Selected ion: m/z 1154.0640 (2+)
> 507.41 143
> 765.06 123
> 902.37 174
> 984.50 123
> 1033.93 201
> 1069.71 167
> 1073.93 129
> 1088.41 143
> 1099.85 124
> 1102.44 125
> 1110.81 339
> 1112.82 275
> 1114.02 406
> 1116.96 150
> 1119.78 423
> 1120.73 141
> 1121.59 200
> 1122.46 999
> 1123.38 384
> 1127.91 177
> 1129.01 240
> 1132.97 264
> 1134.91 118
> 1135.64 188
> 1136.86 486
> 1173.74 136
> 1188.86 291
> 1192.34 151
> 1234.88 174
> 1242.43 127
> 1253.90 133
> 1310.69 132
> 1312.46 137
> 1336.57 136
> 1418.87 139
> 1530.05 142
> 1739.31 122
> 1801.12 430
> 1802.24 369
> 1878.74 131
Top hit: AVAHQPVSVAIDAGGSSM[Oxidation]QFYR [possible]
Marked peaks:
1801.12: y17
1119.78: y10
1802.24: y17 isotope
1188.86: b12
1033.93: y19^2+
1234.88: y11
507.41: b5
1530.05: b17-H2O
1120.73: y10 isotope
1418.87: y13
1073.93: b11

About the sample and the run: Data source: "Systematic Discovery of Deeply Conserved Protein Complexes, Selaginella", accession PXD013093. Taxon: Selaginella moellendorffii. Sample conditions: run type: fraction series; material: green tissue; extract: native protein extract, size exclusion chromatography; fraction: SEC fraction 26. The digest was prepared with trypsin. Mass spectrometer used: Orbitrap Fusion Lumos. Expect fragment mass errors of up to 0.5 m/z.